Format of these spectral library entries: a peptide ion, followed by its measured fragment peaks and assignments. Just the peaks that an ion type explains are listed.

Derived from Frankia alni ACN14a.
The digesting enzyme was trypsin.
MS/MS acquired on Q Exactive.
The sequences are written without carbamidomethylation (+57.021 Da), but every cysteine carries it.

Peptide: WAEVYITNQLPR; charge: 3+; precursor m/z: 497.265
136.076   100.0 <immonium Y>
159.092   61.2 <immonium W>
175.119   71.7 <y1>
255.146   35.8 <y2-NH3>
258.125   21.3 <b2>
272.172   99.6 <y2>
385.256   49.6 <y3>
387.166   35.3 <b3>
458.238   25.3 <a4>
486.234   26.4 <b4>
513.315   45.8 <y4>
610.326   39.1 <y5-NH3>
627.358   72.6 <y5>
649.296   20.0 <b5>
711.380   31.2 <y6-NH3>
728.405   73.3 <y6>
Conf.: near certain, 99%

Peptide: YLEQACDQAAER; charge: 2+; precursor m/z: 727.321
101.071   4.0 <immonium Q>
102.055   4.6 <immonium E>
133.043   4.2 <immonium C(cam)>
136.076   63.4 <immonium Y>
175.119   24.4 <y1>
200.102   2.3 <internal QA>
215.139   2.4 <internal LE-CO>
240.098   15.7 <internal EQ-H2O>
243.134   7.7 <internal LE>
249.160   100.0 <a2>
258.108   9.3 <internal EQ>
277.155   41.4 <b2>
304.162   8.1 <y2>
371.192   4.3 <internal LEQ>
375.200   12.1 <y3>
406.198   9.6 <b3>
446.236   14.7 <y4>
515.723   10.0 <y9-H2O++>
557.265   5.1 <y5-NH3>
574.295   29.3 <y5>
689.320   25.6 <y6>
849.354   52.2 <y7>
920.389   67.9 <y8>
1030.437   5.4 <y9-H2O>
1031.424   17.6 <y9-NH3>
1048.452   29.5 <y9>
1159.478   10.0 <y10-H2O>
1160.461   4.3 <y10-NH3>
1177.489   50.9 <y10>
Conf.: near certain, 99%